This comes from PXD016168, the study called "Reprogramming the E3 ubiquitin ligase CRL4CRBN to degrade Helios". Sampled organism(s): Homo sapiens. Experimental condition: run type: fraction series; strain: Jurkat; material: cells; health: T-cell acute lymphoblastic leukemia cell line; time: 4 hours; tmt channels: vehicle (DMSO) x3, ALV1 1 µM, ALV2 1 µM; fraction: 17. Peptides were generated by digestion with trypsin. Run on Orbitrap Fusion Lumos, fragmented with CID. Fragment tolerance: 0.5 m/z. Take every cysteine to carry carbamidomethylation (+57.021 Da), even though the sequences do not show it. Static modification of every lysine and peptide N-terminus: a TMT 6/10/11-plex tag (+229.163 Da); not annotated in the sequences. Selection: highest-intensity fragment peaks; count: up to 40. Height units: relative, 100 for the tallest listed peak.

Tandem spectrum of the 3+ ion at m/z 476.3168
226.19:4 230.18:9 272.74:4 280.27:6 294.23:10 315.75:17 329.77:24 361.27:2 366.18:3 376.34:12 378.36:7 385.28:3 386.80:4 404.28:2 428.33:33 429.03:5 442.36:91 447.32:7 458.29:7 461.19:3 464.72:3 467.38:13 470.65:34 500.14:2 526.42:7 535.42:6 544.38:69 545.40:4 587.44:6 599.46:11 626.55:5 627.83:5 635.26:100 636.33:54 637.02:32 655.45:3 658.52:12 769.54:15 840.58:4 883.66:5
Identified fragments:
  376.34 y1 +K
  447.32 y2 +A
  544.38 y3 +P
  272.74 y3(2+)
  769.54 y5 +PQ
  385.28 y5(2+)
  840.58 y6 +A
  587.44 b1 +K
  294.23 b1(2+)
  658.52 b2 +A
  329.77 b2(2+)
  378.36 b3(2+) +P
  883.66 b4 +Q
  442.36 b4(2+)
  655.45 y4-NH3
  470.65 precursor-H2O(3+)
  545.40 y3 iso1
Call: KAPQPAK - firm
Mods: only the fixed ones
Molecular formula: C57[13C]12H118N13[15N]3O15
Error: +0.7 ppm
Matched intensity: 48%
Cleavages seen: 6 of 6
Order not fixed by the main ion series: none